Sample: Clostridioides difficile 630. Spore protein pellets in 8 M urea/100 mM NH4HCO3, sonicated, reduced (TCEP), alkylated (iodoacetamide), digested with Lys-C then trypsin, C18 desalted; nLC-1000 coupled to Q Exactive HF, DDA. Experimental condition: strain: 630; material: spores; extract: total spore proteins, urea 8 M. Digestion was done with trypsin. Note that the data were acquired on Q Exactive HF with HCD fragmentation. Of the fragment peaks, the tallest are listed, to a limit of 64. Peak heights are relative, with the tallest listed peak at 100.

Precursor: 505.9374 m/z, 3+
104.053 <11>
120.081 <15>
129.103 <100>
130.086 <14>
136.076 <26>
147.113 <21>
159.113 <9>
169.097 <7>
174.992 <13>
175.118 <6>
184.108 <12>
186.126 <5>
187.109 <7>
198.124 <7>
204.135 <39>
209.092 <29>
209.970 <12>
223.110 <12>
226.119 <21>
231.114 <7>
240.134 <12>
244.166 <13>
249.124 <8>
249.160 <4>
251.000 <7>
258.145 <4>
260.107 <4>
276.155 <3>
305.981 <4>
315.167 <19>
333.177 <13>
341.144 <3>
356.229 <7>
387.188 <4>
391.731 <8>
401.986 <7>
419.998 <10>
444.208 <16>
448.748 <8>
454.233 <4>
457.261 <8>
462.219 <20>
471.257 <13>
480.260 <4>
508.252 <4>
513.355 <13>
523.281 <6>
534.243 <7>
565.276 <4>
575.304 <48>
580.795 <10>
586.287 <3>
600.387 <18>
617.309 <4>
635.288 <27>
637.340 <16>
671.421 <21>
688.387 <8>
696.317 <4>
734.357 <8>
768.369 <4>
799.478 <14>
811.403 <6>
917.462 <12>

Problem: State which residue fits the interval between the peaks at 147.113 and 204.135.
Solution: The match is glycine (G): gap 57.022, residue mass 57.021.

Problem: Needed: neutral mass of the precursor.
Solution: That works out to 1514.790 Da: (m/z − 1.00728) × 3.

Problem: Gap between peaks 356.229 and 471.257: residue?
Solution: The spacing of 115.028 matches aspartate (D), whose residue mass is 115.027.

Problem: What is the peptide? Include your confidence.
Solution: NKLDKDNIIEEGK
Confidence in the match: firm, 99%

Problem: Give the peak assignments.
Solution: y1 at 147.11, y2 at 204.14, y3 at 333.18, y4 at 462.22, y5 at 575.30, y6 at 688.39, y8 at 917.46, y9++ at 523.28, y10++ at 580.80, y11++ at 637.34, b3 at 356.23, b4 at 471.26, y1-H2O at 129.10, y1-NH3 at 130.09, y2-H2O at 186.13, y2-NH3 at 187.11, y3-H2O at 315.17, y4-H2O at 444.21, b2-NH3 at 226.12, b4-NH3 at 454.23, b7-NH3 at 811.40

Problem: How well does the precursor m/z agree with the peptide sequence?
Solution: Calc. m/z 505.9386, error -2.4 ppm.

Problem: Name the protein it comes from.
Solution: Pyruvate carboxylase (pycA, Q18CA4), residues 889 to 901.

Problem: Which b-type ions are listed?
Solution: b3 and b4.